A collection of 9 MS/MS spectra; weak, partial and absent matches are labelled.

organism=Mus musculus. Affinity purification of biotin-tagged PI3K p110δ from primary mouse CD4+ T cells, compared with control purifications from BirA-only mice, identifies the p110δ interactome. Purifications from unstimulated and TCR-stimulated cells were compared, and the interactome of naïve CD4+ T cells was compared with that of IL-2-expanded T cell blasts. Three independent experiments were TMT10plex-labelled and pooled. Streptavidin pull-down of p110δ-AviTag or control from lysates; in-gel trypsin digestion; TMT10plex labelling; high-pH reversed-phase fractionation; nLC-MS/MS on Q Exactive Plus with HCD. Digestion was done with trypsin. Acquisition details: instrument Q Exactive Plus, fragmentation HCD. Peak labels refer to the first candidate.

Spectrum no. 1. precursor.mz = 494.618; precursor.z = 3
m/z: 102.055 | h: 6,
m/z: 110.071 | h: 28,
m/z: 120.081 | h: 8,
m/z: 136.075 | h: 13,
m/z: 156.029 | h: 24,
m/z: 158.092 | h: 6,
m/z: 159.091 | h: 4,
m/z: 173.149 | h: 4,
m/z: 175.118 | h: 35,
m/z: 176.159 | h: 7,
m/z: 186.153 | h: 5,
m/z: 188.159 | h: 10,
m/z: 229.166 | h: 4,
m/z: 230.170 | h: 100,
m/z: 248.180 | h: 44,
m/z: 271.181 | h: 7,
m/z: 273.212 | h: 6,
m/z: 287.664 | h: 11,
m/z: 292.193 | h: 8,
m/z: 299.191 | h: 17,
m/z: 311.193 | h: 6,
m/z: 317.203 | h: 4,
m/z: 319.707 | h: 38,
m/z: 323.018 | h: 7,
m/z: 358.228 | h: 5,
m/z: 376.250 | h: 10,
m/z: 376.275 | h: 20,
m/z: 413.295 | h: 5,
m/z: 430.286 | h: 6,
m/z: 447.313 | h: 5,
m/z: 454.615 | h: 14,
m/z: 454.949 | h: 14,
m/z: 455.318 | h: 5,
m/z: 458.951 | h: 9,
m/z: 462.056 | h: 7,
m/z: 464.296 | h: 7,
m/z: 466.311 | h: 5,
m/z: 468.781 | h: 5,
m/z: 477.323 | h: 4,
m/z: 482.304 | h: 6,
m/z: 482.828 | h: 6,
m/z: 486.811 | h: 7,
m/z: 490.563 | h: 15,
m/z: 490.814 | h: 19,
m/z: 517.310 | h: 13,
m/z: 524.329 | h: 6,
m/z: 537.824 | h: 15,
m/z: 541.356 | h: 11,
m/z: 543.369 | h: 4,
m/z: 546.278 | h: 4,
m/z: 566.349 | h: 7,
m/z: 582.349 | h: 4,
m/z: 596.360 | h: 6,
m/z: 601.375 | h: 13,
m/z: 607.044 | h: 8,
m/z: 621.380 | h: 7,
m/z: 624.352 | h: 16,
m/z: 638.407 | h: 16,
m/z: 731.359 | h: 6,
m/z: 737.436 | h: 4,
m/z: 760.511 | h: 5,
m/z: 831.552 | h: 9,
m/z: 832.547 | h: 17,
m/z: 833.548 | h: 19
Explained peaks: -
Suggested sequence: not identified

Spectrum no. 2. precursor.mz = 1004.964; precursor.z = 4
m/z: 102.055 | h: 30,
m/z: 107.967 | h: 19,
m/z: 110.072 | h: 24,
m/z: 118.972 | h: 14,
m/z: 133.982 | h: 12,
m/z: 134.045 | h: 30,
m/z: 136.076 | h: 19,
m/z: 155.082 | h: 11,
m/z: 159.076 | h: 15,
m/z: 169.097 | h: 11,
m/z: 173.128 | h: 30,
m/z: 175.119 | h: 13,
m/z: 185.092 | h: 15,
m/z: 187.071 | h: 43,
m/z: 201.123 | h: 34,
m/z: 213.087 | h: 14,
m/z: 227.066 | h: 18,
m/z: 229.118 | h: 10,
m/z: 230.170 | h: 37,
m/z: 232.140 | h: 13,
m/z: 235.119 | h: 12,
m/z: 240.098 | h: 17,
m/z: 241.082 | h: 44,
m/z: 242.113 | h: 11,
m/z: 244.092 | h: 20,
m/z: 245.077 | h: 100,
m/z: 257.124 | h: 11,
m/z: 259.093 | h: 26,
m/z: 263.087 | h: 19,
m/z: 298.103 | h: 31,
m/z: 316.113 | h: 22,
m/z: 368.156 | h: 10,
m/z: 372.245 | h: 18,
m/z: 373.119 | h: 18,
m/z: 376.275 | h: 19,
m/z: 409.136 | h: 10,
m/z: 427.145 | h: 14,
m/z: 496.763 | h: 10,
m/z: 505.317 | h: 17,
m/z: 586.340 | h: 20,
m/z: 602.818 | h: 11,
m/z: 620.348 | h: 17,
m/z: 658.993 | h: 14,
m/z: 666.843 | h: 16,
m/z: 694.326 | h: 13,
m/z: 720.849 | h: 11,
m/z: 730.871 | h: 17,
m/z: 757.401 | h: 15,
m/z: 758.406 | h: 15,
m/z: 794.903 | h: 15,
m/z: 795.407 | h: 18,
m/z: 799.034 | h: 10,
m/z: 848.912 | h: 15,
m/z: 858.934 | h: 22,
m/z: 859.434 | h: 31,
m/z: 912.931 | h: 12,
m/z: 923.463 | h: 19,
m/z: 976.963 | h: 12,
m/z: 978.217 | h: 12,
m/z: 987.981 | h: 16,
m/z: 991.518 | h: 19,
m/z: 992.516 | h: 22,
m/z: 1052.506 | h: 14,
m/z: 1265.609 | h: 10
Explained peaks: -
Suggested sequence: not identified

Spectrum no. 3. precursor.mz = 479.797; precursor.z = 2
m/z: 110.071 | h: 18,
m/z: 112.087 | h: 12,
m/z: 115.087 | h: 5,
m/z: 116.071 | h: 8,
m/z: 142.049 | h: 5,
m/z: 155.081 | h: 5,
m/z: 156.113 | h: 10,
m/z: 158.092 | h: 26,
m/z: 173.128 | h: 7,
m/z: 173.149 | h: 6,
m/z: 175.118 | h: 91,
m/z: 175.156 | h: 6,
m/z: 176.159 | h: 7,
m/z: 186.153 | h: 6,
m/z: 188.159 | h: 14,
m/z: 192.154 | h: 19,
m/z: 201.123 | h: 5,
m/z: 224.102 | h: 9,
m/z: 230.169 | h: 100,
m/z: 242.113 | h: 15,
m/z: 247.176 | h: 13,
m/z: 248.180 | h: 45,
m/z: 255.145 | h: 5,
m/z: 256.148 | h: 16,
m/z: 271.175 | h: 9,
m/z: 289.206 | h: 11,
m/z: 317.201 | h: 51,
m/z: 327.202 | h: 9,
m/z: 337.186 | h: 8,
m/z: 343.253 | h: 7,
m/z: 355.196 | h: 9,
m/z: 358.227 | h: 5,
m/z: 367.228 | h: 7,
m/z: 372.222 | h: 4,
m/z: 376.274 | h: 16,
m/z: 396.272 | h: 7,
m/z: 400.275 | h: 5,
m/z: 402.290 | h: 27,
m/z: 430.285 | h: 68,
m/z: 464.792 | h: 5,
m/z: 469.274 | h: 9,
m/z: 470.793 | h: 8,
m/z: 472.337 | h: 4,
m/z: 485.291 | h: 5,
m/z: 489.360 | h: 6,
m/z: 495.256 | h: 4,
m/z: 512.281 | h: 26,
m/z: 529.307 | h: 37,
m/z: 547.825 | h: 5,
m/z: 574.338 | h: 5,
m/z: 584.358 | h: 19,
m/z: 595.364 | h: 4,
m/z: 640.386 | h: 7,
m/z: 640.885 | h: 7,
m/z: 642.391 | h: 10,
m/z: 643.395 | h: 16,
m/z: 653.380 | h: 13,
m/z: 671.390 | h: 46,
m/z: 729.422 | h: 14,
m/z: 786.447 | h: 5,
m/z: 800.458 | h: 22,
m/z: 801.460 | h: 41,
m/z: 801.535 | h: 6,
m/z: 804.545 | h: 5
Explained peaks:
| m/z | ion |
|---|---|
| 112.09 | immonium R-NH3 |
| 155.08 | internal-PG |
| 158.09 | y1-NH3 |
| 173.13 | internal-SL-CO |
| 175.12 | y1 |
| 201.12 | internal-SL |
| 224.10 | internal-PGS-H2O |
| 230.17 | cleaved tag |
| 242.11 | internal-PGS |
| 271.18 | y2-NH3 |
| 289.21 | a1 |
| 317.20 | b1 |
| 355.20 | internal-IPGS |
| 402.29 | a2 |
| 430.29 | b2 |
| 470.79 | p-H2O^2 |
| 512.28 | y5-NH3 |
| 529.31 | y5 |
| 584.36 | b4 |
| 642.39 | y6 |
| 643.40 | a5 |
| 653.38 | b5-H2O |
| 671.39 | b5 |
Suggested sequence: (tmt)-SIPGSLR
Confidence: medium, 80%
Not ruled out: something else (very low, 20%)

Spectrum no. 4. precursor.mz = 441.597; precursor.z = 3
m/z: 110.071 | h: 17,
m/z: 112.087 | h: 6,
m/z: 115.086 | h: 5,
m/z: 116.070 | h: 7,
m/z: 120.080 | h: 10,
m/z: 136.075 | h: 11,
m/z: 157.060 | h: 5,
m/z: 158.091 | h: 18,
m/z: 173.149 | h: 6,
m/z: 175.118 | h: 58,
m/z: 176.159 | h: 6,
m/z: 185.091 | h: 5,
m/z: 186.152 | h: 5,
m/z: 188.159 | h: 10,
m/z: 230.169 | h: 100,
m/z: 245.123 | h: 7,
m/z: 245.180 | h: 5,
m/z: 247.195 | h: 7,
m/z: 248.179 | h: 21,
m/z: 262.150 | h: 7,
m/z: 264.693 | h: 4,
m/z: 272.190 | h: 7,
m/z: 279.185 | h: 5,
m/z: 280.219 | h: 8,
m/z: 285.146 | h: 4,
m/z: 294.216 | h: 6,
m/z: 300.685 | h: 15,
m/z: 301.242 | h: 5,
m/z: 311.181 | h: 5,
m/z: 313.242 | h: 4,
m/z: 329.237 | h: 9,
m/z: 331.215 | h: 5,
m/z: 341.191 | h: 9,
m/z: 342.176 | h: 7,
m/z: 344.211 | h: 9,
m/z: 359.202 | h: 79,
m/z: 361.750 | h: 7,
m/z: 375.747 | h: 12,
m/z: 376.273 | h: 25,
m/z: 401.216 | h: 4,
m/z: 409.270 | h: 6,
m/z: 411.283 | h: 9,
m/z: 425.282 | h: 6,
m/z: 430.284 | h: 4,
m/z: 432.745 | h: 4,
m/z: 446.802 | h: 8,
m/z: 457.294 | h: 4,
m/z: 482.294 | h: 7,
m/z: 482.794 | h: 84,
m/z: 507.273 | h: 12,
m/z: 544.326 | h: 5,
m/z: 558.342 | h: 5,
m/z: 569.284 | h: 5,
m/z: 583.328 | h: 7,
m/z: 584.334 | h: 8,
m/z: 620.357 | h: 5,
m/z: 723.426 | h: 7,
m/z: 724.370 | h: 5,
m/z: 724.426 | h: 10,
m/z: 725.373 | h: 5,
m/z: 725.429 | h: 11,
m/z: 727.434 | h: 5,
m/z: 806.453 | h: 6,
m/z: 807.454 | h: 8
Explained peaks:
| m/z | ion |
|---|---|
| 112.09 | immonium R-NH3 |
| 136.08 | immonium Y |
| 158.09 | y1-NH3 |
| 175.12 | y1 |
| 230.17 | cleaved tag |
| 245.12 | y2-NH3 |
| 262.15 | y2 |
| 294.22 | b1^2 |
| 341.19 | y3-H2O |
| 342.18 | y3-NH3 |
| 359.20 | y3 |
| 375.75 | b2^2 |
| 425.28 | b3^2 |
| 482.79 | b4^2 |
Suggested sequence: (tmt)-K(tmt)YVDPSR
Confidence: fairly high, 90%
Elemental formula: C54[13C]8H101N13[15N]2O16
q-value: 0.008
Protein's organism: Mus musculus

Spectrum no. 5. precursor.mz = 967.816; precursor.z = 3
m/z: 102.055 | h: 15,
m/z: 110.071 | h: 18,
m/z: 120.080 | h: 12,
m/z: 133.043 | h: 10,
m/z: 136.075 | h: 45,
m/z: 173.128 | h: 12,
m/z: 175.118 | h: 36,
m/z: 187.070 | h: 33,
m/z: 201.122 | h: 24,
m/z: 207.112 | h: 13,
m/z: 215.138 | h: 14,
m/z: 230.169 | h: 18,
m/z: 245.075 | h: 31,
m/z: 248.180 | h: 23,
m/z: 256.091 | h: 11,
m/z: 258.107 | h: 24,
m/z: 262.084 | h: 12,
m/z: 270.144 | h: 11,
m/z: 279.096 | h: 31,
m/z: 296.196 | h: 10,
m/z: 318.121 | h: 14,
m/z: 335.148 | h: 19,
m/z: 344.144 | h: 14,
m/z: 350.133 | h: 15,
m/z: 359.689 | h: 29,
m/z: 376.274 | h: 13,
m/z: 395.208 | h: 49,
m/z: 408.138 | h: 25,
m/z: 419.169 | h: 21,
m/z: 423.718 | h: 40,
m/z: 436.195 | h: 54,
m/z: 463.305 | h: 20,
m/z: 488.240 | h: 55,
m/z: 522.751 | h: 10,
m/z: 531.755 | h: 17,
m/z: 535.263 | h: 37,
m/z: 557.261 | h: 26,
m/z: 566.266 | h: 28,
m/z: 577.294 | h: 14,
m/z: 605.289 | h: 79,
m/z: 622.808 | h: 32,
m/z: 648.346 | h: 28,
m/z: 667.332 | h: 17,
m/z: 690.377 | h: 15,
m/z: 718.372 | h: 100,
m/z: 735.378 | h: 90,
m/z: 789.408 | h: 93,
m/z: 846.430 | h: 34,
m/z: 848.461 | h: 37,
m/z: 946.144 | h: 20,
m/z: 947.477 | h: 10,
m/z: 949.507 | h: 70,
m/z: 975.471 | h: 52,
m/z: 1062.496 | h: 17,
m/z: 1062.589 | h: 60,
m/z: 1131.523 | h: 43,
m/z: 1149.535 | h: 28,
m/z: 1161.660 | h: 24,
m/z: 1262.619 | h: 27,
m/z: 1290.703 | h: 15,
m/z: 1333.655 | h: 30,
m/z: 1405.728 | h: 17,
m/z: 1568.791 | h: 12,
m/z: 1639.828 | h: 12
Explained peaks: -
Suggested sequence: unidentified

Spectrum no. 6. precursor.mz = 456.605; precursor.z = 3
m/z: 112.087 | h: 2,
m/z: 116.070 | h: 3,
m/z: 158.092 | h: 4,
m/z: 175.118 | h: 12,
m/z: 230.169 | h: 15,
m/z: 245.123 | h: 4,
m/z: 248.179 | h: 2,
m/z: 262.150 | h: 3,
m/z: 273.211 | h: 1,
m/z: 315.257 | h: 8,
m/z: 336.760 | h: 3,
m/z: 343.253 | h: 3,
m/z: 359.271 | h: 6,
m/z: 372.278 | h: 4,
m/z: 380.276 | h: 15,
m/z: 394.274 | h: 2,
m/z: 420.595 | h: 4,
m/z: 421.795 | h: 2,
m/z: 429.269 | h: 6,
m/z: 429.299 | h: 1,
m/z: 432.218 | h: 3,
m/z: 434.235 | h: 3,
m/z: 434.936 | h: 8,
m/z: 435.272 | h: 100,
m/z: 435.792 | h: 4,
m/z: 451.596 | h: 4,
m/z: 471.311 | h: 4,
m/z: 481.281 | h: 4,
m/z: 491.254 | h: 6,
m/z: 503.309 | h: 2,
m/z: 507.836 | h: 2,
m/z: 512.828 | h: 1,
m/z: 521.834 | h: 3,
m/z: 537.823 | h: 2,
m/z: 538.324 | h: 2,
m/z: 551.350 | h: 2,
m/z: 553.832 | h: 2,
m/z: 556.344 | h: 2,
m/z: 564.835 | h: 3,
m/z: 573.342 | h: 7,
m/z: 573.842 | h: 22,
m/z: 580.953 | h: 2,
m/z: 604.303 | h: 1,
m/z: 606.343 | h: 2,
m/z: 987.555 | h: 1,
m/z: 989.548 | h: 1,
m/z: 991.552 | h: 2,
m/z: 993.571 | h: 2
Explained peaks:
| m/z | ion |
|---|---|
| 112.09 | immonium R-NH3 |
| 158.09 | y1-NH3 |
| 175.12 | y1 |
| 230.17 | cleaved tag |
| 245.12 | y2-NH3 |
| 262.15 | y2 |
| 315.26 | a1 |
| 343.25 | b1 |
| 394.27 | b3^2 |
| 434.24 | y4 |
| 435.27 | p-CH4SO^3 |
| 503.31 | b5^2 |
| 553.83 | b6^2 |
| 604.30 | y6-CH4SO |
Suggested sequence: (tmt)-IK(tmt)SM(ox)ATSR
Confidence: fairly high, 90%
Elemental formula: C52[13C]8H108N14[15N]2O17S
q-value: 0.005
Protein's organism: Mus musculus

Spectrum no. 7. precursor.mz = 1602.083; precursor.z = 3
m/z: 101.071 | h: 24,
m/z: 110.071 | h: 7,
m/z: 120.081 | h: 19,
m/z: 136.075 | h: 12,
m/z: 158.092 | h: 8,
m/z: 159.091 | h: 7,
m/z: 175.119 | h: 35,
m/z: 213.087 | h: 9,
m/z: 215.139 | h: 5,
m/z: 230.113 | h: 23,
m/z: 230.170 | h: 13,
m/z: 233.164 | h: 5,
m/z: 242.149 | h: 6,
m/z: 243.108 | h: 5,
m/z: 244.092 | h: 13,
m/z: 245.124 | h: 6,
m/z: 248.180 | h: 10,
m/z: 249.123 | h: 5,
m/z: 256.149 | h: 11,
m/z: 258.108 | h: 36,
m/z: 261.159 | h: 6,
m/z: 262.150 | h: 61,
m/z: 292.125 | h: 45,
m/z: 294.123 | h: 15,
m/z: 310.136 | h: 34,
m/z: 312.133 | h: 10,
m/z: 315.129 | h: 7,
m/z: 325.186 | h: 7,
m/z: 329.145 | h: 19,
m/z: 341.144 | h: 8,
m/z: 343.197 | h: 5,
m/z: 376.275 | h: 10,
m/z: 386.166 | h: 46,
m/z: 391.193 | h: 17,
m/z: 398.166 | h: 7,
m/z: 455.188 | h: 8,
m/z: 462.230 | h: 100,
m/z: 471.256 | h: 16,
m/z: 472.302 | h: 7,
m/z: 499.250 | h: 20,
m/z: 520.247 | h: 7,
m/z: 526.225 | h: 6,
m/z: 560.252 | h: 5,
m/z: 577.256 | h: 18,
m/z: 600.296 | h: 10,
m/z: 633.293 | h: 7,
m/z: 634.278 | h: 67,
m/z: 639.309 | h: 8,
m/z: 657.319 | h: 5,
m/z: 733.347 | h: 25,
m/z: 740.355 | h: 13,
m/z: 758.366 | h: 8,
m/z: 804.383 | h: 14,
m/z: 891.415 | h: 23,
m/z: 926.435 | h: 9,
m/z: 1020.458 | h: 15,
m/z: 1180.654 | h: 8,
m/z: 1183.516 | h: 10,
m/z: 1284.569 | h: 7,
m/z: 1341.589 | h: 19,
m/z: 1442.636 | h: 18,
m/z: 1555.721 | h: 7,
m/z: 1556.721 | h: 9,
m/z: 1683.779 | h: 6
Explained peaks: -
Suggested sequence: no peptide assigned

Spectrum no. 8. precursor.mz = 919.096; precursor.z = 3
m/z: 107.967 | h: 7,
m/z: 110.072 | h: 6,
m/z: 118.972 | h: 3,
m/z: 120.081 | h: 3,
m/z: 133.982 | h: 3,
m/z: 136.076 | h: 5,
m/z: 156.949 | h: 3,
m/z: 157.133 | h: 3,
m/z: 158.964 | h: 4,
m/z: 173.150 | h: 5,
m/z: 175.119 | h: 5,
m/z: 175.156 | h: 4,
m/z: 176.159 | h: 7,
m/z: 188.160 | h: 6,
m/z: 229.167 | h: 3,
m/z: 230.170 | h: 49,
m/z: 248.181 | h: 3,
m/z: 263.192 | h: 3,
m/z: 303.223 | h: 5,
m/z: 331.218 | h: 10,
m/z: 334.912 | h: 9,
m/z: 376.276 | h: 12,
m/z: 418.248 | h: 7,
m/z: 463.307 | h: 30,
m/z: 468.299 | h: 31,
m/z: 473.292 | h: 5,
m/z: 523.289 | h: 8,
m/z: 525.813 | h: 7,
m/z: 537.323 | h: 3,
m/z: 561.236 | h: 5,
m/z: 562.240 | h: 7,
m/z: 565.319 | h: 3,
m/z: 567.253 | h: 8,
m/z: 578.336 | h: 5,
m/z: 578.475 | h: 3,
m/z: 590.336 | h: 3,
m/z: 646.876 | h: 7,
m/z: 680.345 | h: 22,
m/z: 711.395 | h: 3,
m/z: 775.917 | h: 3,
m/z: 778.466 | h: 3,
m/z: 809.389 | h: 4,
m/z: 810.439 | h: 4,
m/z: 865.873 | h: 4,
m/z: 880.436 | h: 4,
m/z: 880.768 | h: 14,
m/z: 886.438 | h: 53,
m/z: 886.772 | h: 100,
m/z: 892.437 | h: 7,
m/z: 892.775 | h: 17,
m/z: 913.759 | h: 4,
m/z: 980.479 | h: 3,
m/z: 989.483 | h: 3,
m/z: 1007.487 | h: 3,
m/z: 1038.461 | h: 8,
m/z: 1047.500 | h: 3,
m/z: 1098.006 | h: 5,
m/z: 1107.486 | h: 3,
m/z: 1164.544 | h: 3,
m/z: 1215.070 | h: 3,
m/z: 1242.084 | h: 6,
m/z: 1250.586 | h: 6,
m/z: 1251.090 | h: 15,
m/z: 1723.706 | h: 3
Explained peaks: -
Suggested sequence: unknown

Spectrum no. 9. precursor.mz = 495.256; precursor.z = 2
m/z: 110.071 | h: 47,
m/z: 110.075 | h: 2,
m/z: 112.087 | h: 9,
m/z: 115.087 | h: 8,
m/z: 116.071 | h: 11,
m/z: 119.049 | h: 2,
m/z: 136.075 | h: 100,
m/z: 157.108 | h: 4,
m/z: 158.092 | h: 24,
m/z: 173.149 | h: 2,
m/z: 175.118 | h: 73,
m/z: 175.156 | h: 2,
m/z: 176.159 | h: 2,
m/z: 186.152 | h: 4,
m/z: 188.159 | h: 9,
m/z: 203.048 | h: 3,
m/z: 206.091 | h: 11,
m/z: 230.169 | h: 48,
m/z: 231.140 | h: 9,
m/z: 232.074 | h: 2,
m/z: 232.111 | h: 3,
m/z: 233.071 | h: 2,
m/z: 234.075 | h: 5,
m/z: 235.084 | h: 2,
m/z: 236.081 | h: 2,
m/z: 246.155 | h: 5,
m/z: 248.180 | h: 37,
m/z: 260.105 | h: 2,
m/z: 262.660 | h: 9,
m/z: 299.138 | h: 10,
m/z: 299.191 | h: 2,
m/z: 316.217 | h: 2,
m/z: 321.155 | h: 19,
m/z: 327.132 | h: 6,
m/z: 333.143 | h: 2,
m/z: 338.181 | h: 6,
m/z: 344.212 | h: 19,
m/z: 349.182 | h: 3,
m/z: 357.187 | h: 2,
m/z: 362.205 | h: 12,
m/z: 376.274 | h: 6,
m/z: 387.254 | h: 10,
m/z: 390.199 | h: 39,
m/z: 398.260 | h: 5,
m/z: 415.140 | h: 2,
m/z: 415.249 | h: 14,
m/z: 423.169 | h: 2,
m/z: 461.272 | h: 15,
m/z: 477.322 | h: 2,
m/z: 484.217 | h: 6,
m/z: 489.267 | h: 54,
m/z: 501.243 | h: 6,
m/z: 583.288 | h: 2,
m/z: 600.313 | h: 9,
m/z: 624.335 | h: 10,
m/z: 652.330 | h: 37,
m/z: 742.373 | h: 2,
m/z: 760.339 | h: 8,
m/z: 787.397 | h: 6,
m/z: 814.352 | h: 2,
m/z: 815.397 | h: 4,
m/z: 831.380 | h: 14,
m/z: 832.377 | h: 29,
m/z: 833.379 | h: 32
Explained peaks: -
Suggested sequence: not identified